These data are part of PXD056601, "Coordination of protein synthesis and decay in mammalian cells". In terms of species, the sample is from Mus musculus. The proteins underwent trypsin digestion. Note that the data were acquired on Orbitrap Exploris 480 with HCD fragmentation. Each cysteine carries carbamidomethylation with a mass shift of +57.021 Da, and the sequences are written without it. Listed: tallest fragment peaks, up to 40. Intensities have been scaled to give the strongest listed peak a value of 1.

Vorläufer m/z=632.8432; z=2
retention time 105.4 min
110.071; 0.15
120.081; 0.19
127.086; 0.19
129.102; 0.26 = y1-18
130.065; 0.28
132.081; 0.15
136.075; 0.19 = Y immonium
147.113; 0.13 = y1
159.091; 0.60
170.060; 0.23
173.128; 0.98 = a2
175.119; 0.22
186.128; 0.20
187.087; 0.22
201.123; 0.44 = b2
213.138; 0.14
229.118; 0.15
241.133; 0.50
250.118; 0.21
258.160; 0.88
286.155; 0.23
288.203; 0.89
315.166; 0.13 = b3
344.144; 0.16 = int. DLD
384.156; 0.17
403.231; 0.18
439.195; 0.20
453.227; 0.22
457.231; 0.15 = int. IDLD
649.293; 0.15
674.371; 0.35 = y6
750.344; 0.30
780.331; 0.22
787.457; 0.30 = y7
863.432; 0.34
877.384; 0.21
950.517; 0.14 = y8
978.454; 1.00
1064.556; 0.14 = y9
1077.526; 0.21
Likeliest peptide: SLNYIDLDLAK
Posterior probability: 99%
Elemental formula: C57H93N13O19; Calculated monoisotopic mass: 1263.6711 Da; Explained intensity: 28%; Bonds covered: 5 of 10; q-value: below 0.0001; Species: Mus musculus
Probable second peptide in the scan: WVDLTMDDIR (2+), giving y1 175.119, b2 286.155, y2 288.203, y3 403.231, y5 649.293, y6 750.344, y7 863.432, y8 978.454, y9 1077.526